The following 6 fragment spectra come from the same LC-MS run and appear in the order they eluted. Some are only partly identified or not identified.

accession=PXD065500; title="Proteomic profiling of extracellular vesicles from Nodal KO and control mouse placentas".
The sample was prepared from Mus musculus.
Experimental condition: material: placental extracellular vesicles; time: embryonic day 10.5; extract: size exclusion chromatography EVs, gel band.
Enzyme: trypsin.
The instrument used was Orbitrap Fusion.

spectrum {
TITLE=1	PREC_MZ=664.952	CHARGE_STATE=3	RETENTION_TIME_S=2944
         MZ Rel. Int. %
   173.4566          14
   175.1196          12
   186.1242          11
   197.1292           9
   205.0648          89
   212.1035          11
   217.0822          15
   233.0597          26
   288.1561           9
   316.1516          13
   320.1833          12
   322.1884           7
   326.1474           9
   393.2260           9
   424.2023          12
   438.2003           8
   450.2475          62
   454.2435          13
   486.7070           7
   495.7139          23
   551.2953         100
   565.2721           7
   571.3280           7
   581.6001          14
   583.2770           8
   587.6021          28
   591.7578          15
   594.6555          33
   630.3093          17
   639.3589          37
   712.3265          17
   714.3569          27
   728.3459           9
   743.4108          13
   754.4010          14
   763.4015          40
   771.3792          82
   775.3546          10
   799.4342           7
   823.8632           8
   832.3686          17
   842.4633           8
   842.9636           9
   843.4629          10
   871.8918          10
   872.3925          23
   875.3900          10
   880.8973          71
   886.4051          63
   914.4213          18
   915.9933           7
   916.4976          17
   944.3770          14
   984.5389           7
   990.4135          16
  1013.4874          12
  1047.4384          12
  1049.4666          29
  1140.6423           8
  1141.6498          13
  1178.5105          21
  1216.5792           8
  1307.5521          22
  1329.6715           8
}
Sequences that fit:
1. C[+58.0055]APNNKEEYN[+0.9840]GYTGAFR, probability 90%
Peak labels: 175.1196 = y1 | 322.1884 = y2 | 393.2260 = y3 | 450.2475 = y4 | 551.2953 = y5 | 714.3569 = y6 | 771.3792 = y7 | 886.4051 = y8 | 1049.4666 = y9 | 1178.5105 = y10 | 1307.5521 = y11 | 775.3546 = y13^2+ | 832.3686 = y14^2+ | 880.8973 = y15^2+ | 587.6021 = y15^3+ | 233.0597 = b2 | 944.3770 = b8 | 823.8632 = y14-17^2+ | 871.8918 = y15-18^2+ | 872.3925 = y15-17^2+ | 205.0648 = a2 | 212.1035 = internal PN | 326.1474 = internal PNN | 454.2435 = internal PNNK | 583.2770 = internal PNNKE | 712.3265 = internal PNNKEE

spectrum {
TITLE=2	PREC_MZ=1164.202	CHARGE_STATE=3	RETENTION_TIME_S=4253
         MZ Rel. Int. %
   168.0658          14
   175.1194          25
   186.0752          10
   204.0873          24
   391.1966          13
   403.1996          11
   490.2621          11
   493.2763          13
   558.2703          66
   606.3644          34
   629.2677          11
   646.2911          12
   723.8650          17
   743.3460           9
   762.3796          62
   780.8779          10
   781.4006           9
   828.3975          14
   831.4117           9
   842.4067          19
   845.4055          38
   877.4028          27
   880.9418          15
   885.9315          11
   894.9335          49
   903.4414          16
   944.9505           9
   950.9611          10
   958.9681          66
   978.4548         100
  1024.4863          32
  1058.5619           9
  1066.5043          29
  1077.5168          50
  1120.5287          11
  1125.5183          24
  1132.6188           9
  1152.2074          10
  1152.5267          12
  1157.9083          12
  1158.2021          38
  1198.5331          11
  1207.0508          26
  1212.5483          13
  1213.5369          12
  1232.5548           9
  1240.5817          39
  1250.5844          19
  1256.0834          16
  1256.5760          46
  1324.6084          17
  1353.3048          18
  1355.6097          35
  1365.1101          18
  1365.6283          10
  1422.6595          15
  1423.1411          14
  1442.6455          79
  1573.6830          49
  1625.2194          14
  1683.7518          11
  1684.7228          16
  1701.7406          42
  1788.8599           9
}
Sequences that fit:
1. KIC[+58.0055]ENPVHSPSPVNEVQMSDYVTDGNTVTDR via the M+1 peak, probability 90%
Peak labels: 175.1194 = y1 | 391.1966 = y3 | 490.2621 = y4 | 762.3796 = y7 | 877.4028 = y8 | 978.4548 = y9 | 1077.5168 = y10 | 1240.5817 = y11 | 1355.6097 = y12 | 1442.6455 = y13 | 1573.6830 = y14 | 1701.7406 = y15 | 1120.5287 = y20^2+ | 1212.5483 = y22^2+ | 1256.0834 = y23^2+ | 1324.6084 = y24^2+ | 1422.6595 = y26^2+ | 403.1996 = b3 | 646.2911 = b5 | 743.3460 = b6 | 842.4067 = b7 | 1066.5043 = b9 | 1250.5844 = b11 | 723.8650 = b13^2+ | 780.8779 = b14^2+ | 845.4055 = b15^2+ | 1788.8599 = b16 | 894.9335 = b16^2+ | 958.9681 = b17^2+ | 1024.4863 = b18^2+ | 1125.5183 = b20^2+ | 1207.0508 = b21^2+ | 1256.5760 = b22^2+ | 1683.7518 = y15-18 | 1684.7228 = y15-17 | 1365.1101 = y25-18^2+ | 1365.6283 = y25-17^2+ | 629.2677 = b5-17 | 1232.5548 = b11-18 | 885.9315 = b16-18^2+ | 1198.5331 = b21-17^2+ | 1158.2021 = prec-17^3+ | 1423.1411 = y26^2+ M+1

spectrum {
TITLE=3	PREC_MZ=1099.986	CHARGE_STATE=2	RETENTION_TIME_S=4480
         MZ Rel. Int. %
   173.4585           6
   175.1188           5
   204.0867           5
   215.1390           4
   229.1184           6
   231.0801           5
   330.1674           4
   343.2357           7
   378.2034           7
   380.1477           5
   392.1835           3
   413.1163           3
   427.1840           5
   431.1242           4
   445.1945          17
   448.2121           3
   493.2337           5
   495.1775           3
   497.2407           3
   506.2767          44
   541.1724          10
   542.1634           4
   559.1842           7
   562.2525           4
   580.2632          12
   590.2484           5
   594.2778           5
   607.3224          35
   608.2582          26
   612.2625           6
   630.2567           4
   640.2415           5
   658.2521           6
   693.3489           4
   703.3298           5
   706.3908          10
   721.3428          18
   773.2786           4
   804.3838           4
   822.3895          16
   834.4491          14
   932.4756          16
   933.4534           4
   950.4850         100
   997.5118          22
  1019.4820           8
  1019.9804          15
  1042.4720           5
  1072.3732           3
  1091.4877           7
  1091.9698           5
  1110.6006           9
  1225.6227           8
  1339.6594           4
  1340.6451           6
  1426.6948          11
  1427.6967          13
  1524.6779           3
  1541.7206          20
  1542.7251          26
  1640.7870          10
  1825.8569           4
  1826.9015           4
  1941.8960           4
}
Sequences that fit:
1. C[+58.0055]PN[+0.9840]GQVDSNDIYQVTPAYR, probability 90%
Peak labels: 175.1188 = y1 | 506.2767 = y4 | 607.3224 = y5 | 706.3908 = y6 | 834.4491 = y7 | 997.5118 = y8 | 1110.6006 = y9 | 1225.6227 = y10 | 1339.6594 = y11 | 1426.6948 = y12 | 1541.7206 = y13 | 1640.7870 = y14 | 1825.8569 = y16 | 1019.4820 = y18^2+ | 431.1242 = b4 | 559.1842 = b5 | 658.2521 = b6 | 773.2786 = b7 | 413.1163 = b4-18 | 541.1724 = b5-18 | 542.1634 = b5-17 | 640.2415 = b6-18 | 231.0801 = a2 | 630.2567 = a6 | 1091.4877 = prec-17^2+ | 229.1184 = internal DI | 392.1835 = internal DIY | 497.2407 = internal PN[+0.9840]GQV | 612.2625 = internal PN[+0.9840]GQVD | 1019.9804 = y18^2+ M+1 | 1340.6451 = y11 M+1 | 1427.6967 = y12 M+1 | 1542.7251 = y13 M+1

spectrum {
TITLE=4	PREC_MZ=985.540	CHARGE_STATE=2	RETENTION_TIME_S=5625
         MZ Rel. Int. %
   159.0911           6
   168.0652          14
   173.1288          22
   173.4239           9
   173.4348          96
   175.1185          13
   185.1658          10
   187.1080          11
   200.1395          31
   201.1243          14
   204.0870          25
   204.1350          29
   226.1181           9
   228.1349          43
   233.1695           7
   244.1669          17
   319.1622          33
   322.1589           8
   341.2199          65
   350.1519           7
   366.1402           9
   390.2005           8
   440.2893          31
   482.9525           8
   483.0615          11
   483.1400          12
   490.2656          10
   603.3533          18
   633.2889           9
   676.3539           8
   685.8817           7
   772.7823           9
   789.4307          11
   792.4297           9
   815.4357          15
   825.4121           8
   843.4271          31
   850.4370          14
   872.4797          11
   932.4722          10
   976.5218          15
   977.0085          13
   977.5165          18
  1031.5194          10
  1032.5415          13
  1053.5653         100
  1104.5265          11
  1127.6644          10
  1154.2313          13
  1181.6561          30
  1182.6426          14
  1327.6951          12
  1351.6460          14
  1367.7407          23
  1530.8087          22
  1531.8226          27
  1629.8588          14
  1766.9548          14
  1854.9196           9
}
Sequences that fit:
1. NLIVYWKPLPINEAN[Deamidated]GK, probability 99%
PTMs: deamidation on N15; Share of listed intensity explained: 56%; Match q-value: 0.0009; Order not fixed by the main ion series: N1-L2, P8-L9, P10-I11, N12-E13, G16-K17
Peak labels: 204.1350 = y2 | 319.1622 = y3 | 390.2005 = y4 | 633.2889 = y6 | 843.4271 = y8 | 1053.5653 = y10 | 1181.6561 = y11 | 1367.7407 = y12 | 1530.8087 = y13 | 1629.8588 = y14 | 815.4357 = y14^2+ | 228.1349 = b2 | 341.2199 = b3 | 440.2893 = b4 | 603.3533 = b5 | 789.4307 = b6 | 1127.6644 = b9 | 1766.9548 = b15 | 187.1080 = y2-17 | 825.4121 = y8-18 | 200.1395 = a2 | 322.1589 = internal YW-28 | 350.1519 = internal YW | 159.0911 = imm W | 1182.6426 = y11 M+1 | 1531.8226 = y13 M+1

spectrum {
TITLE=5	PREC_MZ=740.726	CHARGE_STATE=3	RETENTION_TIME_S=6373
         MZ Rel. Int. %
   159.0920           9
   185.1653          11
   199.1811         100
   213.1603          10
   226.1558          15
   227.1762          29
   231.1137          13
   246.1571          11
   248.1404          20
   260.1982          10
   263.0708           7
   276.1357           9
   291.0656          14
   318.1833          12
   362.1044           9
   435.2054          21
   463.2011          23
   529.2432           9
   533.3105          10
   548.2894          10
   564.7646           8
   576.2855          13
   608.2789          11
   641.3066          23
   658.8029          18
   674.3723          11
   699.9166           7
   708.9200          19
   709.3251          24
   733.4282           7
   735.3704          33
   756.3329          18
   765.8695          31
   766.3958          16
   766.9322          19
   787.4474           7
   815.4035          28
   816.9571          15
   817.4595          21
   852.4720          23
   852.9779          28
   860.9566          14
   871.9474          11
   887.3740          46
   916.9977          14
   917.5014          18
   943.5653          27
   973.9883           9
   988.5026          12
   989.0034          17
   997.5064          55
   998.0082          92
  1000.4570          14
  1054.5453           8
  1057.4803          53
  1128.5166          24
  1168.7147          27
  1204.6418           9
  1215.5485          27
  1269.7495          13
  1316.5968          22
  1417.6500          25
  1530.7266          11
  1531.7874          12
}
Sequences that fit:
1. LIC[+58.0055]EATN[+0.9840]FTPKPITVSWLK, probability 90%
Peak labels: 260.1982 = y2 | 533.3105 = y4 | 733.4282 = y6 | 943.5653 = y8 | 1168.7147 = y10 | 708.9200 = y12^2+ | 816.9571 = y14^2+ | 852.4720 = y15^2+ | 916.9977 = y16^2+ | 997.5064 = y17^2+ | 227.1762 = b2 | 699.9166 = y12-18^2+ | 988.5026 = y17-18^2+ | 735.3704 = b13-18^2+ | 199.1811 = a2 | 362.1044 = internal C[+58.0055]EA | 159.0920 = imm W | 817.4595 = y14^2+ M+1 | 852.9779 = y15^2+ M+1 | 917.5014 = y16^2+ M+1 | 989.0034 = y17-18^2+ M+1 | 998.0082 = y17^2+ M+1

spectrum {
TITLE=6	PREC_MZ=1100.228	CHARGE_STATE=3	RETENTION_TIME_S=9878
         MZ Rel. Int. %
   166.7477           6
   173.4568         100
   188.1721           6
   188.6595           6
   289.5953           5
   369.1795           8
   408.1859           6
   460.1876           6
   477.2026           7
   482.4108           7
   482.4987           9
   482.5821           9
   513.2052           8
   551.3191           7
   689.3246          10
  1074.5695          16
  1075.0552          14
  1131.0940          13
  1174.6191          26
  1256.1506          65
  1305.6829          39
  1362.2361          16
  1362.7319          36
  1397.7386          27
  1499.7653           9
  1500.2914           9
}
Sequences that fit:
1. N[Deamidated]GQGFALVYSITAQSTFNDLQDLREQILR, probability 40%
2. something unlisted, probability 60%
Peak labels: 1074.5695 = y18^2+ | 1131.0940 = y19^2+ | 1174.6191 = y20^2+ | 1256.1506 = y21^2+ | 1305.6829 = y22^2+ | 1362.2361 = y23^2+ | 1397.7386 = y24^2+ | 1499.7653 = y26^2+ | 689.3246 = b7 | 1075.0552 = y18^2+ M+1 | 1362.7319 = y23^2+ M+1 | 1500.2914 = y26^2+ M+1